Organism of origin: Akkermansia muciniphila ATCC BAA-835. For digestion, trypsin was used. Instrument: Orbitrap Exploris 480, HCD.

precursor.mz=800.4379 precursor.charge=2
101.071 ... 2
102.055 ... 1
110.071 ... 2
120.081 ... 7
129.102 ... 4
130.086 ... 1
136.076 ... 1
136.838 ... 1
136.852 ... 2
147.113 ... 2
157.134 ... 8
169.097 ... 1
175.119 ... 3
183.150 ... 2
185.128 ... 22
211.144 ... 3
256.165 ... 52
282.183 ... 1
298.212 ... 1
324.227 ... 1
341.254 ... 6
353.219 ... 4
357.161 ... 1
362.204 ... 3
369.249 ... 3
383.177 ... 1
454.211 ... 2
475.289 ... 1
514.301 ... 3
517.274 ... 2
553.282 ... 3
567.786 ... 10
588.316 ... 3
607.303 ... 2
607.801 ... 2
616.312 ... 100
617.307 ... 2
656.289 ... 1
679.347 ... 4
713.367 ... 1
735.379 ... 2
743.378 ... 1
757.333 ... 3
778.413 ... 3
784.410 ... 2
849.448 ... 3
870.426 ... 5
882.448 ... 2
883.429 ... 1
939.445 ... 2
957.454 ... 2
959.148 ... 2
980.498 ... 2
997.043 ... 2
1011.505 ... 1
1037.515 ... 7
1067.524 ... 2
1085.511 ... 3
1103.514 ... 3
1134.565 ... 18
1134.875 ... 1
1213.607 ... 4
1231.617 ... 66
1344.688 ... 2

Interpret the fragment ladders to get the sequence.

With a charge of 2+, the precursor at m/z 800.4379 amounts to 1598.861 Da as a neutral molecule.

y ions, from the C-terminus, starting at water plus a proton (19.018):
y1 147.113: +128.095 = K
y3 362.204: +215.091 = a gap that fits N + T, or Q + S (order open)
y4 475.289: +113.085 = L/I
y6 679.347: +204.058 = a gap that fits C + T, or G + M(+15.99) (order open)
y7 778.413: +99.066 = V
y8 849.448: +71.035 = A
y9 980.498: +131.050 = M
y10 1037.515: +57.017 = G
y11 1134.565: +97.050 = P
y12 1231.617: +97.052 = P
y13 1344.688: +113.071 = L/I
From the final y ion to the whole peptide (MH+): 255.18 = a gap that fits R + V (order open)

b-ion series, N-terminus onward, starting at 1.007 (a proton):
b2 185.128: +184.121 = a gap that fits A + L/I (order open)
b3 256.165: +71.037 = A
b4 369.249: +113.084 = L/I

What the steps support is {184.121}ALPPGMAV{204.058}L{215.091}K; they leave the rest open. Read L as L or I.

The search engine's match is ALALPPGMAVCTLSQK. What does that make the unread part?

AL weighs 184.121, for the gap of 184.121.
CT weighs 204.057, for the gap of 204.058.
SQ weighs 215.091, for the gap of 215.091.
The whole peptide comes to 1598.852 Da, against 1598.861 measured.

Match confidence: 99%
Peaks accounted for: immonium Q = 101.071, y1-H2O = 129.102, y1-NH3 = 130.086, y1 = 147.113, a2 = 157.134, int(LP-CO) = 183.150, b2 = 185.128, int(LP) = 211.144, b3 = 256.165, int(ALP) = 282.183, int(LAL) = 298.212, a4 = 341.254, int(PGMA) = 357.161, y3 = 362.204, b4 = 369.249, int(PPGM) = 383.177, int(PPGMA) = 454.211, y4 = 475.289, int(PPGMAV) = 553.282, y11 2+ = 567.786, y12-H2O 2+ = 607.303, y12-NH3 2+ = 607.801, y12 2+ = 616.312, y6 = 679.347, y7 = 778.413, y8 = 849.448, y9 = 980.498, y10 = 1037.515, y11 = 1134.565, y12-H2O = 1213.607, y12 = 1231.617, y13 = 1344.688